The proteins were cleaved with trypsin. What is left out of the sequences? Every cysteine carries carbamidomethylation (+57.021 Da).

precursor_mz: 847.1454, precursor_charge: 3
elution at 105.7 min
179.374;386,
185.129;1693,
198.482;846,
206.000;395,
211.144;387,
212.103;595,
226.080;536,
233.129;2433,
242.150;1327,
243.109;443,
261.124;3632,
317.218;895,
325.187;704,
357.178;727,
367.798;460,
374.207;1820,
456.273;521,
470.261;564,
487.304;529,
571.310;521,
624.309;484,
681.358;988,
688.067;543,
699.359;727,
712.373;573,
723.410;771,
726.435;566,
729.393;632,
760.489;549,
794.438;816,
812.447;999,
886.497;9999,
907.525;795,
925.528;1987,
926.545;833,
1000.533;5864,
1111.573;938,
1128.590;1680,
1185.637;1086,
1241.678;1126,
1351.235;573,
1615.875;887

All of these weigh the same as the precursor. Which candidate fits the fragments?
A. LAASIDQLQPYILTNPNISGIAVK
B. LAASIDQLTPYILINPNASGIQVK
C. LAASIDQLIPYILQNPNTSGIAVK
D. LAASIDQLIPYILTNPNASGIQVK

Choice C, LAASIDQLIPYILQNPNTSGIAVK. The matched b and y ions number 6 for A, 5 for B, 12 for C and 9 for D.

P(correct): 0.99
Peak labels: b2 (185.129), IP internal (211.144), NP internal (212.103), PY-CO internal (233.129), QL internal (242.150), QN internal (243.109), PY internal (261.124), y3 (317.218), b4-H2O (325.187), IPY internal (374.207), b5 (456.273), IDQL internal (470.261), b6 (571.310), b7-H2O (681.358), b7 (699.359), PYILQN internal (729.393), b8-H2O (794.438), b8 (812.447), y9 (886.497), b9-H2O (907.525), b9 (925.528), y10 (1000.533), y11-NH3 (1111.573), y11 (1128.590), b11 (1185.637), y12 (1241.678)